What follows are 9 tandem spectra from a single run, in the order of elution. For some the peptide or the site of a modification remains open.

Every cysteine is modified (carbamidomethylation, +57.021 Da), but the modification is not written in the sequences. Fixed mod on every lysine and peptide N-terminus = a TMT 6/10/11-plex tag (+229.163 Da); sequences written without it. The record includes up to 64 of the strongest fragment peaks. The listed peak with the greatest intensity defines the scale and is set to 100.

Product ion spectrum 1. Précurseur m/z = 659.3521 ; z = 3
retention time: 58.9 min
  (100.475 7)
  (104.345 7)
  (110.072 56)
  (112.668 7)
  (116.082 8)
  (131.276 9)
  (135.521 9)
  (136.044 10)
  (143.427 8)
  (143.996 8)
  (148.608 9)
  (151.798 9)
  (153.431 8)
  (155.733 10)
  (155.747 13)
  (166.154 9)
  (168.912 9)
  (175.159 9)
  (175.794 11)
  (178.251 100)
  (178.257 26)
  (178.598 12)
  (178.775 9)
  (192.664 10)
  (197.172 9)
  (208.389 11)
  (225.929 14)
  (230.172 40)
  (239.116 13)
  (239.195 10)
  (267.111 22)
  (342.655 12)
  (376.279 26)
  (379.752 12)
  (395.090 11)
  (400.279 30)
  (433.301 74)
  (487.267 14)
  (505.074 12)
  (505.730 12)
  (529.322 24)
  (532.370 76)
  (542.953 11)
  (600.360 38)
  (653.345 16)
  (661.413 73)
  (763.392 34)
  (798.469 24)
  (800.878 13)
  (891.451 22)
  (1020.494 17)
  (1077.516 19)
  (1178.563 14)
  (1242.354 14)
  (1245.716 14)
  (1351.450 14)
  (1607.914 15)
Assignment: AVEAM[Dioxidation]QEGTHEVGK
Assignment confidence: strong
Runners-up: none in contention
Calculated mass: 1975.0086 Da | Explained intensity: 56% | Backbone bonds with an ion: 12 of 13 | Residues the ladder does not order: A1-V2
Fragment annotation:
- 110.072: imm. H
- 230.172: intact tag
- 239.116: int. TH
- 267.111: int. HE
- 376.279: y1
- 400.279: b2
- 433.301: y2
- 529.322: b3
- 532.370: y3
- 600.360: b4
- 653.345: p-H2O+++
- 661.413: y4
- 763.392: b5
- 798.469: y5
- 800.878: b13++
- 891.451: b6
- 1020.494: b7
- 1077.516: b8
- 1178.563: b9

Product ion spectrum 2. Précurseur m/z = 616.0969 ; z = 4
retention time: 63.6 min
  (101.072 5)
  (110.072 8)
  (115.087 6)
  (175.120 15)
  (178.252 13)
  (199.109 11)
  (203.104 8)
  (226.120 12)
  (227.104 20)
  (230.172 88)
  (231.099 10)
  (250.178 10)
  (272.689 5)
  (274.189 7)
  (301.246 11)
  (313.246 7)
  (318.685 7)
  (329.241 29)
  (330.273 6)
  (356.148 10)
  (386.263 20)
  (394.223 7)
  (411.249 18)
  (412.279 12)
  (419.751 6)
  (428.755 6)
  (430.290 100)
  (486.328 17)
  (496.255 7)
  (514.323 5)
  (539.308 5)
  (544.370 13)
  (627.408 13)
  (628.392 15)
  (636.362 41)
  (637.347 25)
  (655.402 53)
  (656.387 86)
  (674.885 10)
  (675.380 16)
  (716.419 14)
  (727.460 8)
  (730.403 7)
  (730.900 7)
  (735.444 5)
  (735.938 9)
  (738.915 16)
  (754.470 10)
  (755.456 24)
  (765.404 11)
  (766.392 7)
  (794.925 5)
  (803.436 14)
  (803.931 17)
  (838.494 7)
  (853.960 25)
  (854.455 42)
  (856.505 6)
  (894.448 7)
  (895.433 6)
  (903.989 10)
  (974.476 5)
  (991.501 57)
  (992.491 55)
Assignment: VTPQ[Deamidated]VTEQKPEEPQHVR
Assignment confidence: strong
Runners-up: none in contention
Calculated mass: 2460.3378 Da | Explained intensity: 75% | Backbone bonds with an ion: 15 of 16 | Residues the ladder does not order: P3-Q4
Fragment annotation:
- 101.072: imm. Q
- 110.072: imm. H
- 175.120: y1
- 199.109: int. TP
- 203.104: int. TE-CO
- 226.120: int. PQ
- 227.104: int. PQ[Deamidated]
- 230.172: intact tag
- 231.099: int. TE
- 274.189: y2
- 301.246: a1
- 318.685: y5++
- 329.241: b1
- 356.148: int. PEE
- 394.223: y3-NH3
- 411.249: y3
- 412.279: b2-H2O
- 430.290: b2
- 486.328: int. QK
- 496.255: y8++
- 539.308: y4
- 628.392: a4
- 636.362: y5
- 656.387: b4
- 674.885: y9++
- 675.380: y9++ isotope
- 716.419: int. TEQK
- 727.460: a5
- 730.403: y10-NH3++
- 730.900: y10-NH3++ isotope
- 735.938: b9++
- 738.915: y10++
- 755.456: b5
- 765.404: y6
- 794.925: y11-NH3++
- 803.436: y11++
- 803.931: y11++ isotope
- 838.494: b6-H2O
- 853.960: y12++
- 854.455: y12++ isotope
- 856.505: b6
- 894.448: y7
- 974.476: y8-NH3
- 991.501: y8

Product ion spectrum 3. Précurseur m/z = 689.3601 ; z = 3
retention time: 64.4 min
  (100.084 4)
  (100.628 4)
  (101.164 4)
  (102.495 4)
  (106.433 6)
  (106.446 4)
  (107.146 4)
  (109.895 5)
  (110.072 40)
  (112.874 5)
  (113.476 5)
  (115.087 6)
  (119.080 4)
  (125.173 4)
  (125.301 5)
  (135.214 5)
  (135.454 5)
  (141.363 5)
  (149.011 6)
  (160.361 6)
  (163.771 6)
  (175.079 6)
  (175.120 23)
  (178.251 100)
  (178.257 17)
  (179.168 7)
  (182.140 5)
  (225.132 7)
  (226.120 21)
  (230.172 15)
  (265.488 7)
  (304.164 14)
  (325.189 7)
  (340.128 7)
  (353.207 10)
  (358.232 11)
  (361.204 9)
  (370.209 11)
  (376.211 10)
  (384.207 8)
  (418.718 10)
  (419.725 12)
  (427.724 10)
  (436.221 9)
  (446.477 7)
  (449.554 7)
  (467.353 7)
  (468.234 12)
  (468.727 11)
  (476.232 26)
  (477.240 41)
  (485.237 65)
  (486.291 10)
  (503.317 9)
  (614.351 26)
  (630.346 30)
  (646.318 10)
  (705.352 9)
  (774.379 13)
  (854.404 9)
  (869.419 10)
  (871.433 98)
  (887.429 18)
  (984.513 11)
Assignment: QQQH[Oxidation]SDILPQVNEER
Assignment confidence: moderate
Runners-up: none in contention
Fragment annotation:
- 110.072: imm. H
- 175.120: y1
- 226.120: int. PQ
- 230.172: intact tag
- 304.164: y2
- 325.189: int. PQV
- 358.232: b1
- 384.207: b4++
- 418.718: b5-H2O++
- 427.724: b5++
- 436.221: y7++
- 476.232: b6-H2O++
- 485.237: b6++
- 486.291: b2
- 614.351: b3
- 646.318: y5
- 774.379: y6
- 854.404: y7-NH3
- 871.433: y7
- 984.513: y8

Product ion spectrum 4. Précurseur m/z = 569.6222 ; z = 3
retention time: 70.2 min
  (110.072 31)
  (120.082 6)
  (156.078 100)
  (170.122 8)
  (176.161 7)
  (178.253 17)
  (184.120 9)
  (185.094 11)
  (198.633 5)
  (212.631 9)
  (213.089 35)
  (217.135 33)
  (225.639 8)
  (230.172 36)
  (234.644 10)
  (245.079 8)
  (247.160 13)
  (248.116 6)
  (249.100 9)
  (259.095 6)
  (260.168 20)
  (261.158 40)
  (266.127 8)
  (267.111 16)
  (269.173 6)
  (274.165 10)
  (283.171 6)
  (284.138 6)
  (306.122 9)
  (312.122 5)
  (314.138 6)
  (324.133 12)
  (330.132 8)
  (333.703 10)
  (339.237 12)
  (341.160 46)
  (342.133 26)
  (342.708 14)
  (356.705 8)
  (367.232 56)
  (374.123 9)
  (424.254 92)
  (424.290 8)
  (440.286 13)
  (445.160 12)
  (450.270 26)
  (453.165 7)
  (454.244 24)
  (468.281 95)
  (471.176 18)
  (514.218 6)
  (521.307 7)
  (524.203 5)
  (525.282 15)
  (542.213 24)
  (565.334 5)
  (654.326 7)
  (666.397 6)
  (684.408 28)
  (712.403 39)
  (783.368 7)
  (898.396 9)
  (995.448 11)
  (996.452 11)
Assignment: HTPFPDEEAIGQH
Assignment confidence: very strong
Runners-up: none in contention
Calculated mass: 1705.8263 Da | Explained intensity: 71% | Backbone bonds with an ion: 12 of 12 | Termini: one end was not made by the enzyme | Residues the ladder does not order: none
Fragment annotation:
- 110.072: imm. H
- 120.082: imm. F
- 156.078: y1
- 184.120: b1++
- 185.094: int. PD-CO
- 213.089: int. PD
- 225.639: b2-H2O++
- 230.172: intact tag
- 234.644: b2++
- 245.079: int. DE
- 259.095: int. EE
- 266.127: y2-H2O
- 267.111: y2-NH3
- 274.165: b3-H2O++
- 283.171: b3++
- 284.138: y2
- 312.122: int. EEA-H2O
- 324.133: y3-NH3
- 330.132: int. EEA
- 339.237: a1
- 341.160: y3
- 342.133: int. PDE
- 356.705: b4++
- 367.232: b1
- 374.123: int. DEE
- 440.286: a2
- 445.160: int. DEEA
- 450.270: b2-H2O
- 454.244: y4
- 468.281: b2
- 471.176: int. PDEE
- 525.282: y5
- 542.213: int. PDEEA
- 565.334: b3
- 654.326: y6
- 684.408: a4
- 712.403: b4
- 783.368: y7
- 898.396: y8
- 995.448: y9
- 996.452: y9 isotope

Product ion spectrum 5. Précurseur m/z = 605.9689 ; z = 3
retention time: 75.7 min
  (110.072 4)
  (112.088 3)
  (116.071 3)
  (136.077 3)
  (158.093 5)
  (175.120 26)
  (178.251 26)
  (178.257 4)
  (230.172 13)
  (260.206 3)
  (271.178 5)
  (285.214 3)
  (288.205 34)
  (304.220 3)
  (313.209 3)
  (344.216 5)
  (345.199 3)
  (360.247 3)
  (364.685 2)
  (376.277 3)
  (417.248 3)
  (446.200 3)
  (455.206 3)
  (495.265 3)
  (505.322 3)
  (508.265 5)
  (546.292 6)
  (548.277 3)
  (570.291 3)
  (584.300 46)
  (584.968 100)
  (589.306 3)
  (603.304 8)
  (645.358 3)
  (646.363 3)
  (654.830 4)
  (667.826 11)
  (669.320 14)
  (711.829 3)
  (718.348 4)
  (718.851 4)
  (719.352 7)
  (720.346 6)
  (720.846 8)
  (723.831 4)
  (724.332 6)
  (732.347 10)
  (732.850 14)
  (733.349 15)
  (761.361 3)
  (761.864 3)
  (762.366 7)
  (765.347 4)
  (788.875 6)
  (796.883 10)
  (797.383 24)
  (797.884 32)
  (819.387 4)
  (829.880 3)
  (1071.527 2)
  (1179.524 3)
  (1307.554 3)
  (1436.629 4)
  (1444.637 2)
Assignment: DYHTM[Dioxidation]YVVEIER
Assignment confidence: very weak
Runners-up: none in contention
Fragment annotation:
- 110.072: imm. H
- 112.088: imm. R-NH3
- 136.077: imm. Y
- 158.093: y1-NH3
- 175.120: y1
- 230.172: intact tag
- 345.199: b1
- 364.685: b4-H2O++
- 417.248: y3
- 446.200: b5-H2O++
- 455.206: b5++
- 508.265: b2
- 546.292: y4
- 645.358: y5

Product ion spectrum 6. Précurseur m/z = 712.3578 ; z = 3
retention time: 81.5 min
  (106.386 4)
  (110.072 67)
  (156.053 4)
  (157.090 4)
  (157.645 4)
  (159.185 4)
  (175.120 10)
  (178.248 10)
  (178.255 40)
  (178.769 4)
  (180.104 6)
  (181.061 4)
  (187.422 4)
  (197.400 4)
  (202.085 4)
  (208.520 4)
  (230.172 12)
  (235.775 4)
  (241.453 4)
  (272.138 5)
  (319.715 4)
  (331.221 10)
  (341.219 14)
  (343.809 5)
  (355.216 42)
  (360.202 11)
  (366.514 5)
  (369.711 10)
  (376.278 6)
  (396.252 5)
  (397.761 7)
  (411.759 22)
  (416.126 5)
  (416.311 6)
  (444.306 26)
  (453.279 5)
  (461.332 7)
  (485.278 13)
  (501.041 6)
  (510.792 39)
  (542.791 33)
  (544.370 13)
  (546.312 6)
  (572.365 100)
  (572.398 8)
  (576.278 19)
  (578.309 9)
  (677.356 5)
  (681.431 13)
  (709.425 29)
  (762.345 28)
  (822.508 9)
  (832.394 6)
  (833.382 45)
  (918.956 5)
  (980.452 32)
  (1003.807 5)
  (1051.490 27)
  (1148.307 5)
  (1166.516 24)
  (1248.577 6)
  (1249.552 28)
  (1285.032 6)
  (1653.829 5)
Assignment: TLQHLM[Oxidation]DAFAGESQ[Deamidated]ANR
Assignment confidence: very strong
Runners-up: none in contention
Calculated mass: 2134.0316 Da | Explained intensity: 69% | Backbone bonds with an ion: 13 of 16 | Residues the ladder does not order: G11-E12, S13-Q14, A15-N16
Fragment annotation:
- 110.072: imm. H
- 175.120: y1
- 230.172: intact tag
- 272.138: y2-NH3
- 331.221: b1
- 355.216: b4++
- 360.202: y3
- 411.759: b5++
- 416.311: a2
- 444.306: b2
- 485.278: b6++
- 542.791: b7++
- 544.370: a3
- 572.365: b3
- 576.278: y5
- 578.309: b8++
- 681.431: a4
- 709.425: b4
- 762.345: y7
- 822.508: b5
- 833.382: y8
- 980.452: y9
- 1051.490: y10
- 1166.516: y11
- 1249.552: y12-CH4SO

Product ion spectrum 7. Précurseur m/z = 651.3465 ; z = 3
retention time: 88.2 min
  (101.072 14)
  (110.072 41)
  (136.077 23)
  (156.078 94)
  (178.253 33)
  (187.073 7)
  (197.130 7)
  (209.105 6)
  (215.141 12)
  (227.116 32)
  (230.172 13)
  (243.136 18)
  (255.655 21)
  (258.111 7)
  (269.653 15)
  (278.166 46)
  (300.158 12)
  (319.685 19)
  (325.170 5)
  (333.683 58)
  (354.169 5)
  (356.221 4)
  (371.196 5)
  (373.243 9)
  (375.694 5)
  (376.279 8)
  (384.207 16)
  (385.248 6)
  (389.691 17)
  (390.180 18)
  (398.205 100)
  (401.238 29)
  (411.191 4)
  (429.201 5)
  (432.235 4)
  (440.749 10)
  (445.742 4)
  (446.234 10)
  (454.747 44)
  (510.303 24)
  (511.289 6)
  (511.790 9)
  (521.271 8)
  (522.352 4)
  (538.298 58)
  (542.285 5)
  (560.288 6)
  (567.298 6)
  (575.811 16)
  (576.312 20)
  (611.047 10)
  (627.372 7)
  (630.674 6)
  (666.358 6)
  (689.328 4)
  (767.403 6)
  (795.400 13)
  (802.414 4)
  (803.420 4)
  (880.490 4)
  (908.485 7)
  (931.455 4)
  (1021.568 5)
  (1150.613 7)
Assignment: GNHQELLEIEGIYAH
Assignment confidence: very strong
Runners-up: none in contention
Calculated mass: 1951.0002 Da | Explained intensity: 80% | Backbone bonds with an ion: 12 of 14 | Termini: one end was not made by the enzyme | Residues the ladder does not order: G1-N2, G11-I12
Fragment annotation:
- 101.072: imm. Q
- 110.072: imm. H
- 136.077: imm. Y
- 156.078: y1
- 187.073: int. EG
- 209.105: y2-H2O
- 215.141: int. EL-CO
- 227.116: y2
- 230.172: intact tag
- 243.136: int. EL
- 258.111: int. QE
- 269.653: b3++
- 300.158: int. IEG
- 325.170: b4-NH3++
- 333.683: b4++
- 356.221: int. ELL
- 371.196: int. QEL
- 373.243: a2
- 384.207: b2-NH3
- 389.691: b5-NH3++
- 390.180: y3
- 398.205: b5++
- 401.238: b2
- 429.201: int. EIEG
- 445.742: b6-H2O++
- 446.234: b6-NH3++
- 454.747: b6++
- 510.303: a3
- 511.289: b7++
- 521.271: b3-NH3
- 538.298: b3
- 560.288: y5
- 567.298: b8-NH3++
- 575.811: b8++
- 576.312: b8++ isotope
- 666.358: b4
- 689.328: y6
- 767.403: a5
- 795.400: b5
- 802.414: y7
- 803.420: y7 isotope
- 880.490: a6
- 908.485: b6
- 931.455: y8
- 1021.568: b7
- 1150.613: b8

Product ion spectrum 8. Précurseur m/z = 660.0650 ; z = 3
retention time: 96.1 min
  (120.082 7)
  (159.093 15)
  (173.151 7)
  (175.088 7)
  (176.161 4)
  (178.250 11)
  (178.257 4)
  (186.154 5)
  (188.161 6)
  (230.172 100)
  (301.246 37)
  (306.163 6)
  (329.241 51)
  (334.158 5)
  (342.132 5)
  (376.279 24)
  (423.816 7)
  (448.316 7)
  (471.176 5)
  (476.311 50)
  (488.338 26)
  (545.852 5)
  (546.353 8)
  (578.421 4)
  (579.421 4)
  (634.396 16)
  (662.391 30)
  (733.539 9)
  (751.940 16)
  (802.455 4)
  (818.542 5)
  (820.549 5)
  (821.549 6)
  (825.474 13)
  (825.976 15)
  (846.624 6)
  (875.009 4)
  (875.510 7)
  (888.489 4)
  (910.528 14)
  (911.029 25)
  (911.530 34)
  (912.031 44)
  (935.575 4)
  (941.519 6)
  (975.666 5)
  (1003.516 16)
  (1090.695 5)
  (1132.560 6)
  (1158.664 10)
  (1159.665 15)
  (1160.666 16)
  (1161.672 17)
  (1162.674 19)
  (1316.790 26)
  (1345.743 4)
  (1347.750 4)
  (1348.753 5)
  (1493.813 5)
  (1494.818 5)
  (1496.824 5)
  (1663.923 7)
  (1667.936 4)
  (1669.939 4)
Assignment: VFWPEDEIKK
Assignment confidence: very strong
Runners-up: none in contention
Calculated mass: 1977.1544 Da | Explained intensity: 61% | Backbone bonds with an ion: 8 of 9 | Termini: one end was not made by the enzyme | Residues the ladder does not order: P4-E5
Fragment annotation:
- 120.082: imm. F
- 159.093: imm. W
- 230.172: intact tag
- 301.246: a1
- 306.163: int. FW-CO
- 329.241: b1
- 334.158: int. FW
- 342.132: int. PED
- 376.279: y1
- 423.816: y3++
- 448.316: a2
- 471.176: int. PEDE
- 476.311: b2
- 488.338: y4++
- 545.852: y5++
- 634.396: a3
- 662.391: b3
- 733.539: y2
- 751.940: y8++
- 825.474: y9++
- 825.976: y9++ isotope
- 846.624: y3
- 888.489: b5
- 941.519: int. PEDEIK
- 975.666: y4
- 1003.516: b6
- 1090.695: y5
- 1132.560: b7
- 1316.790: y7

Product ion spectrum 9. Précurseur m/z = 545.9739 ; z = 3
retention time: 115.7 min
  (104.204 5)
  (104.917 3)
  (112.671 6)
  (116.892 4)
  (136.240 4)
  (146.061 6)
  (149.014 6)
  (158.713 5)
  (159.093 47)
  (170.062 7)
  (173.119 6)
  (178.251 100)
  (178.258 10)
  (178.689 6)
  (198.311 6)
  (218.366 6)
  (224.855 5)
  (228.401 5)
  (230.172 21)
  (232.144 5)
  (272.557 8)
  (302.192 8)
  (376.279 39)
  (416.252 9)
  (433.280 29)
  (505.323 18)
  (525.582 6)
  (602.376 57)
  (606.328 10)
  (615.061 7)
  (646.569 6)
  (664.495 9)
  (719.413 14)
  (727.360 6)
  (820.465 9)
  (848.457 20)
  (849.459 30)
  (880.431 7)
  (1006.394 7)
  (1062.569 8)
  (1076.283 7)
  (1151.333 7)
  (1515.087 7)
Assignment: WW[Trp->Kynurenin]LEWPEK
Assignment confidence: strong
Runners-up: none in contention
Calculated mass: 1634.8863 Da | Explained intensity: 41% | Backbone bonds with an ion: 7 of 7 | Residues the ladder does not order: none
Fragment annotation:
- 159.093: imm. W
- 230.172: intact tag
- 376.279: y1
- 416.252: b1
- 505.323: y2
- 602.376: y3
- 606.328: b2
- 719.413: b3
- 820.465: a4
- 848.457: b4

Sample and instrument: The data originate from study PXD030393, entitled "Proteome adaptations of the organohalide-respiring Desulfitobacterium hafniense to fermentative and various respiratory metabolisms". Sample source (organism): Desulfitobacterium hafniense DCB-2. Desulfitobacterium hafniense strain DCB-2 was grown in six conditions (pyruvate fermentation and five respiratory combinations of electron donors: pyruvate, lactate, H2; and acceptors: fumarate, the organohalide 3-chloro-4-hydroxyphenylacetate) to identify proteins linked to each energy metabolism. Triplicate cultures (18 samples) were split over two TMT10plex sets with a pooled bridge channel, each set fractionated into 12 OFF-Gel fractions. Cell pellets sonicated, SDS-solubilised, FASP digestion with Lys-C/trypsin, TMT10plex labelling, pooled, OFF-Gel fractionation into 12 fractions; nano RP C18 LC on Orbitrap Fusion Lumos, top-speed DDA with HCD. Peptides were produced with trypsin as the protease. Mass spectrometer Orbitrap Fusion Lumos, fragmentation HCD.